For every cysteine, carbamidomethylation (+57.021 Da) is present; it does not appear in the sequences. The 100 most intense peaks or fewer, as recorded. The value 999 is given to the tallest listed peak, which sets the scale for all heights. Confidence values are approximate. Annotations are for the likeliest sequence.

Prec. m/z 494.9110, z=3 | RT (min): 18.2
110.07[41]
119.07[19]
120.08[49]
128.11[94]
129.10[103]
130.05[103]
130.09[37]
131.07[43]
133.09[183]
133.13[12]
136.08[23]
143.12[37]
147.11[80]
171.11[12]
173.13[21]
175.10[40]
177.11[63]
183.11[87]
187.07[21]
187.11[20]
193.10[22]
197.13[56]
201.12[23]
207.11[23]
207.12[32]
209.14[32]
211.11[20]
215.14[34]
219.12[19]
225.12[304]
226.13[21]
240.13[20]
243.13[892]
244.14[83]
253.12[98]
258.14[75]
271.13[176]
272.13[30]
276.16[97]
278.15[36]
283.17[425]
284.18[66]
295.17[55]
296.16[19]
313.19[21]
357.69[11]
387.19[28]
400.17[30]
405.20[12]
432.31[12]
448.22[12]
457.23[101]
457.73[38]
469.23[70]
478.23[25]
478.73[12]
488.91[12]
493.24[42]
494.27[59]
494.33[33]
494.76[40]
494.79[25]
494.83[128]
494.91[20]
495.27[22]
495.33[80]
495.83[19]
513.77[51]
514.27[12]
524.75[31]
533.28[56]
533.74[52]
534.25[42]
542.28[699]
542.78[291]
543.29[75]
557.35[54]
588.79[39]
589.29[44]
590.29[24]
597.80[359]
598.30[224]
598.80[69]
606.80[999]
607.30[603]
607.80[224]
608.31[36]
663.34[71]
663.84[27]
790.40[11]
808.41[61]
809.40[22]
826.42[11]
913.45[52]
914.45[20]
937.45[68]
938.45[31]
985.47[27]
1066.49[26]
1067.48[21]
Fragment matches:
147.11: y1 +K
276.16: y2 +E
405.20: y3 +E
826.42: y6 +QRH
913.45: y7 +S
457.23: y7²⁺
513.77: y8²⁺ +L
542.28: y9²⁺ +G
606.80: y10²⁺ +E
663.34: y11²⁺ +L
271.13: b2 +[Acetyl]-DL
400.17: b3 +E
129.10: y1-H2O
130.09: y1-NH3
258.14: y2-H2O
387.19: y3-H2O
808.41: y6-H2O
448.22: y7-H2O²⁺
533.28: y9-H2O²⁺
597.80: y10-H2O²⁺
253.12: b2-H2O
130.05: a1
243.13: a2
488.91: prec-H2O³⁺
494.91: prec³⁺
143.12: internal GL-CO
171.11: internal GL
173.13: internal LS-CO
183.11: internal LS-H2O
187.07: internal EG
201.12: internal LS
110.07: Imm-H
244.14: a2 M+1
272.13: b2 M+1
457.73: y7²⁺ M+1
514.27: y8²⁺ M+1
542.78: y9²⁺ M+1
543.29: y9²⁺ M+2
598.30: y10-H2O²⁺ M+1
598.80: y10-H2O²⁺ M+2
607.30: y10²⁺ M+1
607.80: y10²⁺ M+2
608.31: y10²⁺ M+3
663.84: y11²⁺ M+1
809.40: y6-H2O M+1
914.45: y7 M+1
Peptide candidates:
#1 [Acetyl]-DLEGLSQRHEEK | 0.99
Modified residues: acetylation on the N-terminus | Elemental formula: C61H99N19O24 | Bond coverage: 9 of 11 | Protein match: Myosin-9 (MYH9, P35579) | Protein positions: 1393-1404 | Organism: Homo sapiens | Observed mass: 1481.711 Da | Residues the ladder does not order: Q7-H9

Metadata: The origin of the sample is Homo sapiens. Experimental condition: strain: A549; material: cells; treatment: TNF-alpha; extract: FLAG-TNF receptor complex pull-down, in-gel digestion; method: SILAC labelling; fraction: 2. Proteins were cut into peptides with trypsin. Fragmentation technique: HCD.